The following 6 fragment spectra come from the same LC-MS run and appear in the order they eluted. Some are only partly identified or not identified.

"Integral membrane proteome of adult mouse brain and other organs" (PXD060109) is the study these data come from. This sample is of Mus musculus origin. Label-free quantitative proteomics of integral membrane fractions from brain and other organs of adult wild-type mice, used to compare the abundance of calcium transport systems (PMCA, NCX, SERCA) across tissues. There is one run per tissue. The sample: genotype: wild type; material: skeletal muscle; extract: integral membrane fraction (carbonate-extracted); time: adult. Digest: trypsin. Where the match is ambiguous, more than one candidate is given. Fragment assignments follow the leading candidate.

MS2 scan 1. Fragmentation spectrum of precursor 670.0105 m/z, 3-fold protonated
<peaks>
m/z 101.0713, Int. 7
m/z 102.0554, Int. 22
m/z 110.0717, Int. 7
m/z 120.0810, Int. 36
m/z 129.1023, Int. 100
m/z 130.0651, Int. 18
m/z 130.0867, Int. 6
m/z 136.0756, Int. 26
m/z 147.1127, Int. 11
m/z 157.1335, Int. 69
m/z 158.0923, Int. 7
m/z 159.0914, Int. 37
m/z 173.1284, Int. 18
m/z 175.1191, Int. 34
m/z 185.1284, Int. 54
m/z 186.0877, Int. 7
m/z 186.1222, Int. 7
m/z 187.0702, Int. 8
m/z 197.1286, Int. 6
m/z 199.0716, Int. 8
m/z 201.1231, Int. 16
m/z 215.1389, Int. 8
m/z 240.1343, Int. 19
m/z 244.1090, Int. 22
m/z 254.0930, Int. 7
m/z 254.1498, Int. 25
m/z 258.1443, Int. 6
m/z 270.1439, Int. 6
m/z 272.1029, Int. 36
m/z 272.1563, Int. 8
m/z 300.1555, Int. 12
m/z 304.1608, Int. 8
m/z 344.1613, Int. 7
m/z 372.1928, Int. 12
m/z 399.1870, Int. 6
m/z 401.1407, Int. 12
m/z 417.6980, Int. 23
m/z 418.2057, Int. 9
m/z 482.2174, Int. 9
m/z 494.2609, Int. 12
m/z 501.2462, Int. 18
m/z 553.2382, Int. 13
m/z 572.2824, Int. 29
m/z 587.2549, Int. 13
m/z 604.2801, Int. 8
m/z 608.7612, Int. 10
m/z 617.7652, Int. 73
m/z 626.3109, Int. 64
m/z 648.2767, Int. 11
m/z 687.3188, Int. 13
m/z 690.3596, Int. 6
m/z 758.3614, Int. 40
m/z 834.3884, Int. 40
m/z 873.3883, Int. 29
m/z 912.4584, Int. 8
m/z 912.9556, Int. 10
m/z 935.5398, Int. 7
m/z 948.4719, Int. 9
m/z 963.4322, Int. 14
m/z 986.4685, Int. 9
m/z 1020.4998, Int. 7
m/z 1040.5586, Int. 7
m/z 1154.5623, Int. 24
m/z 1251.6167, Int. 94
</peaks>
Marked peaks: y1 (175.1191), y3 (501.2462), y4 (572.2824), y5 (758.3614), y6 (873.3883), y7 (986.4685), y9 (1154.5623), y10 (1251.6167), y10^2 (626.3109), y11^2 (690.3596), y15^2 (912.4584), b2 (185.1284), y1-NH3 (158.0923), b3-H2O (254.1498), a2 (157.1335), SL-CO internal (173.1284), SL internal (201.1231), EK-H2O internal (240.1343), EK internal (258.1443), AID internal (300.1555), PPAID internal (494.2609), imm. E (102.0554), imm. Y (136.0756), imm. W (159.0914), y15^2+i (912.9556)
Likeliest peptide: LASLS(+27.99)EKPPAIDWAYYR
Confidence: likely
Alternatives: LAS(+27.99)LSEKPPAIDWAYYR [long shot]; LASLSEK(+27.99)PPAIDWAYYR [long shot]

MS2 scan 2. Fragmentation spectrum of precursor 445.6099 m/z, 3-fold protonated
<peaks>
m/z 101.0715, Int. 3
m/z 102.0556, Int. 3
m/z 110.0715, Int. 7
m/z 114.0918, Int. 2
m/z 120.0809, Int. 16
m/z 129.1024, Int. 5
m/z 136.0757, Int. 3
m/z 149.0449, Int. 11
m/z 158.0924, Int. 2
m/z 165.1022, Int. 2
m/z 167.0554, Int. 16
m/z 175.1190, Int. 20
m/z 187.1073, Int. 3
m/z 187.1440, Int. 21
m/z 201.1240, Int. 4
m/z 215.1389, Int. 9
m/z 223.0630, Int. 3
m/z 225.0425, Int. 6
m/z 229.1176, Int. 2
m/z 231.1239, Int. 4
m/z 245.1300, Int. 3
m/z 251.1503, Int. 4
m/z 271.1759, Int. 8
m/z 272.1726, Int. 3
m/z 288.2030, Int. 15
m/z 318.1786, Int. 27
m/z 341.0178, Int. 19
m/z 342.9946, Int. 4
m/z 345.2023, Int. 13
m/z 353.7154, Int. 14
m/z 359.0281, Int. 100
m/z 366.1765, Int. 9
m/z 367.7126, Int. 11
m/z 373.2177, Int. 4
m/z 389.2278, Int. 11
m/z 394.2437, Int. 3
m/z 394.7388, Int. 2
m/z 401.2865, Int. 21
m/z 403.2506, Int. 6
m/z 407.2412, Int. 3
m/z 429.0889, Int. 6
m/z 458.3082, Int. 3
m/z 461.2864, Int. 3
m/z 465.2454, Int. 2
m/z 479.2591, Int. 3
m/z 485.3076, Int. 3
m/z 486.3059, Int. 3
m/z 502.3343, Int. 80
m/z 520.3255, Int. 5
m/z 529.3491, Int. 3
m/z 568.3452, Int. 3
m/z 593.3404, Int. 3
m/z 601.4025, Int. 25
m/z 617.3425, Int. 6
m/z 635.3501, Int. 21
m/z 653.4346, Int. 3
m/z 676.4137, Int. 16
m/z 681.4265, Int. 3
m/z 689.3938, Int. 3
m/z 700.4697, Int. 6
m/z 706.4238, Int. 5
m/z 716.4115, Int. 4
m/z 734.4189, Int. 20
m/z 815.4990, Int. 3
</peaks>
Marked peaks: y1 (175.1190), y2 (288.2030), y3 (401.2865), y4 (502.3343), y5 (601.4025), y6 (700.4697), y7 (815.4990), b3 (407.2412), b4 (520.3255), b5 (635.3501), b5^2 (318.1786), b6 (734.4189), b6^2 (367.7126), y1-NH3 (158.0924), y2-NH3 (271.1759), y4-NH3 (485.3076), b3-H2O (389.2278), b5-H2O (617.3425), b6-H2O (716.4115), a1 (114.0918), a6 (706.4238), TL-CO internal (187.1440), VT internal (201.1240), TL internal (215.1389), LD internal (229.1176), HL internal (251.1503), HLD internal (366.1765), HLDV internal (465.2454), imm. H (110.0715)
Likeliest peptide: (+27.99)-IKHLDVVTLLR
Confidence: likely
Alternatives: IK(+27.99)HLDVVTLLR [long shot]

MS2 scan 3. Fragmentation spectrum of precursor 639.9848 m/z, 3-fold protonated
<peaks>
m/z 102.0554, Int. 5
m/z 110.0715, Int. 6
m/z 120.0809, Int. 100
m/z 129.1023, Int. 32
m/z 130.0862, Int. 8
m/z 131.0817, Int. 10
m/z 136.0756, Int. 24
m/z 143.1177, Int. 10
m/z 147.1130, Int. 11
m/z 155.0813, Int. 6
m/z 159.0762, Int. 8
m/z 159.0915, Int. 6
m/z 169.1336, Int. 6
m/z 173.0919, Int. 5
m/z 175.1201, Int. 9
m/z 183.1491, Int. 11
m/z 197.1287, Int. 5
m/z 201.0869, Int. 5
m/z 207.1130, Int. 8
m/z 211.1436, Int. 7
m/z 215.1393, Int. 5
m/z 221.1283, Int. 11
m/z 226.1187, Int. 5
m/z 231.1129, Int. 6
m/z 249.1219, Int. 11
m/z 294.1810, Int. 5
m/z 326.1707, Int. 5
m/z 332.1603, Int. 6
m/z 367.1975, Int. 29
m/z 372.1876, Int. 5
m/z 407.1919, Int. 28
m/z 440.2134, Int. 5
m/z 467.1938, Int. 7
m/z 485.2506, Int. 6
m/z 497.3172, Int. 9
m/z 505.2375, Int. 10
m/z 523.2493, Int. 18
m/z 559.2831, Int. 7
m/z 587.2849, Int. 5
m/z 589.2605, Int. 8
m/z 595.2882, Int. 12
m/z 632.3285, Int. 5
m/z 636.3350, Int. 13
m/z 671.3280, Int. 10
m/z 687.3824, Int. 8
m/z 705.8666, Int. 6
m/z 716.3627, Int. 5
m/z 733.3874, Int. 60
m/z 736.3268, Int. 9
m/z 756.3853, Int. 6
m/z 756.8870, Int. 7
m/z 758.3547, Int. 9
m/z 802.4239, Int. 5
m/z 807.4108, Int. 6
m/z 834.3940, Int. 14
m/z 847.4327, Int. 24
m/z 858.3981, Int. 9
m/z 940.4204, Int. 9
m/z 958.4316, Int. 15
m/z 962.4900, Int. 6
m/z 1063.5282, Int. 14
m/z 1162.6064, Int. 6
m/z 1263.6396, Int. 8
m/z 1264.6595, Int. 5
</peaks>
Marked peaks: y1 (147.1130), y2 (294.1810), y4 (523.2493), y5 (636.3350), y6 (733.3874), y6^2 (367.1975), y7 (847.4327), b2 (201.0869), b8 (958.4316), y1-H2O (129.1023), y1-NH3 (130.0862), y4-H2O (505.2375), y6-NH3 (716.3627), b5-H2O (589.2605), b6-H2O (736.3268), b8-H2O (940.4204), a1 (102.0554), a2 (173.0919), PI-CO internal (183.1491), PI internal (211.1436), PIS(+27.99) internal (326.1707), YKD internal (407.1919), NPIS(+27.99) internal (440.2134), DFFG internal (467.1938), PIS(+27.99)NF internal (587.2849), imm. F (120.0809), imm. Y (136.0756)
Likeliest peptide: EAYKDFFGINPIS(+27.99)NFK
Confidence: very likely
Precursor mass error: +0.9 ppm

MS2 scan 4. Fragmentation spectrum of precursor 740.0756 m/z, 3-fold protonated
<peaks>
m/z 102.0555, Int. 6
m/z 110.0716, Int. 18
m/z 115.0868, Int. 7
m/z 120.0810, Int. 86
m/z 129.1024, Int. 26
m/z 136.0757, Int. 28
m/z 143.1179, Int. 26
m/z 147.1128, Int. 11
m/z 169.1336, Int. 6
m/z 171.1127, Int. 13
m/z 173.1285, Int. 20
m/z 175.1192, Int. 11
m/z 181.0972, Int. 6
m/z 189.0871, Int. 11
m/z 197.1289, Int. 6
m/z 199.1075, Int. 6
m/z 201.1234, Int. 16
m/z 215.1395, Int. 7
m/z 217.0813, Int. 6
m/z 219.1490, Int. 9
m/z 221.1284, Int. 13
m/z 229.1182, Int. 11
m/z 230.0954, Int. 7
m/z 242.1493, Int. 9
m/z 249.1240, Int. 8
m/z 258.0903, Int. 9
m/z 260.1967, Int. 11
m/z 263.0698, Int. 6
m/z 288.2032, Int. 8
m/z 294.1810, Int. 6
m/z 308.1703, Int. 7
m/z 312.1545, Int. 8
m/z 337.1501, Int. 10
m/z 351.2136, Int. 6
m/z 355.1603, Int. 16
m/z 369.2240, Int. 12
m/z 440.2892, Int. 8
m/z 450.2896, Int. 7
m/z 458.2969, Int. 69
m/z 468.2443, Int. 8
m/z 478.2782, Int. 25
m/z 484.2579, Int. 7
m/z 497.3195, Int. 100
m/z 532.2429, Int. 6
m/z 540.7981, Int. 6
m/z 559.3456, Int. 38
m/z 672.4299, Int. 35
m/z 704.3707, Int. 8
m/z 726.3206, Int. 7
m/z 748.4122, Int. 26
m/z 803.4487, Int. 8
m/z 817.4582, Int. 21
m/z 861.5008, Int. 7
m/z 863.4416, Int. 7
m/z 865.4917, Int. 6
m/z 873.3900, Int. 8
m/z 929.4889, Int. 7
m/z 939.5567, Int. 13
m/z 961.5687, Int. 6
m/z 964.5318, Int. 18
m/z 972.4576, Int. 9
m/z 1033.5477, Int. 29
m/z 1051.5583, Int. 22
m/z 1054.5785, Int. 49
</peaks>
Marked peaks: y1 (147.1128), y2 (260.1967), y4 (458.2969), y5 (559.3456), y6 (672.4299), y9 (939.5567), y10 (1054.5785), b2 (171.1127), b3 (242.1493), b5 (478.2782), b7 (704.3707), b8 (817.4582), b9 (964.5318), b10 (1051.5583), b18^2 (929.4889), y1-H2O (129.1024), y4-H2O (440.2892), b10-H2O (1033.5477), a2 (143.1179), SI-CO internal (173.1285), TP-H2O internal (181.0972), LT-H2O internal (197.1289), TP internal (199.1075), SI internal (201.1234), LT internal (215.1395), ID internal (229.1182), AVH internal (308.1703), imm. E (102.0555), imm. H (110.0716), imm. F (120.0810)
Likeliest peptide: GIAVHPELFSIDN(-17.03)GLLTPTLK
Confidence: likely

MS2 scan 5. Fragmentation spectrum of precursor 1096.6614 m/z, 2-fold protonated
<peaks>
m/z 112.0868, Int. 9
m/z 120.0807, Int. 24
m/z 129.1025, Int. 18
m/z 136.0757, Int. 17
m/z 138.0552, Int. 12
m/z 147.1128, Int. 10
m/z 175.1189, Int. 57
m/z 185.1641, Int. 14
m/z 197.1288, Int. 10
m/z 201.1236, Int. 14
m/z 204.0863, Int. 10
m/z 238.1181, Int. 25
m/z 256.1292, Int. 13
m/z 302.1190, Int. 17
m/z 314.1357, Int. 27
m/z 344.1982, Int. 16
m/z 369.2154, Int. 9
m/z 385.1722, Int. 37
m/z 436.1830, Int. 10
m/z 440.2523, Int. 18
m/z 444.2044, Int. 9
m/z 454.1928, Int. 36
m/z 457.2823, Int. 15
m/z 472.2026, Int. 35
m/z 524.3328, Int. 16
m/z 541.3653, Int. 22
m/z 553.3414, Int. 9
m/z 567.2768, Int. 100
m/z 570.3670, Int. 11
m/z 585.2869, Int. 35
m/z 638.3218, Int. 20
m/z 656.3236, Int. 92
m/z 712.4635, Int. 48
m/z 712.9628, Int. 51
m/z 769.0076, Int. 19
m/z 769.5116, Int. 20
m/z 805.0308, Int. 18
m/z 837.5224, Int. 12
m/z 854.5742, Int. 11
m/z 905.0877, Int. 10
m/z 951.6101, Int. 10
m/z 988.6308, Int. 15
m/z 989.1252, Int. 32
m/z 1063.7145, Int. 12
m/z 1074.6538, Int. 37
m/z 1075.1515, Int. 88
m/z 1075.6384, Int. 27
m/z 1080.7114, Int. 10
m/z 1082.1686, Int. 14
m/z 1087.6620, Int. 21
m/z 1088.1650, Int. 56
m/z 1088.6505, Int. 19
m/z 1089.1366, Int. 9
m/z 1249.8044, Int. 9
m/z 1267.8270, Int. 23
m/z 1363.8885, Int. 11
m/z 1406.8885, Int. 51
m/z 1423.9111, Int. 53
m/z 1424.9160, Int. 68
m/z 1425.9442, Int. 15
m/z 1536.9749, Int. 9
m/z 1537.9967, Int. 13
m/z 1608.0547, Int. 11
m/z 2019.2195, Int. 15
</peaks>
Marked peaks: y1 (175.1189), y4 (541.3653), y9 (1080.7114), y12 (1423.9111), y12^2 (712.4635), y13 (1536.9749), y13^2 (769.0076), y14 (1608.0547), y18^2 (988.6308), b3 (314.1357), b4 (385.1722), b5 (472.2026), b6 (585.2869), b7 (656.3236), y4-NH3 (524.3328), y7-NH3 (837.5224), y9-NH3 (1063.7145), y12-NH3 (1406.8885), b5-H2O (454.1928), b6-H2O (567.2768), b7-H2O (638.3218), prec-H2O^2 (1087.6620), prec-NH3^2 (1088.1650), VP internal (197.1288), SL internal (201.1236), PAS-H2O internal (238.1181), PAS internal (256.1292), PFV internal (344.1982), PASL internal (369.2154), PASLA internal (440.2523), LPFV internal (457.2823), PFVLI internal (570.3670), imm. R-NH3 (112.0868), imm. F (120.0807), y12^2+i (712.9628), y13^2+i (769.5116), y18^2+i (989.1252), y12+i (1424.9160)
Likeliest peptide: (+27.99)-STPASLALPFVLILTVPLRR
Confidence: very likely
Precursor mass error: -0.5 ppm

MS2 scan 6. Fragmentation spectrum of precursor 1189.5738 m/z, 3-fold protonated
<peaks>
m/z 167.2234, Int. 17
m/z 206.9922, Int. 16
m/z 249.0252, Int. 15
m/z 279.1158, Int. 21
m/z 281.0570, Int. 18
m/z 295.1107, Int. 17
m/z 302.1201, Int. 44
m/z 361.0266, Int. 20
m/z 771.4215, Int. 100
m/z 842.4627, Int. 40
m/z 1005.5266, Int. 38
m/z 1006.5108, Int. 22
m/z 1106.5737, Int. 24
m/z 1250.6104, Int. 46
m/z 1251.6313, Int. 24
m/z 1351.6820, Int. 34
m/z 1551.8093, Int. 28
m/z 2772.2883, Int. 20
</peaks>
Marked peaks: y7 (771.4215), y8 (842.4627), y9 (1005.5266), y10 (1106.5737), y12 (1250.6104), y13 (1351.6820), y15 (1551.8093), b2 (295.1107)
Likeliest peptide: M(+15.99)FILDKVEGDTC(+57.02)SLNEFSITGSTYAPIGEVQ(+0.98)K
Confidence: likely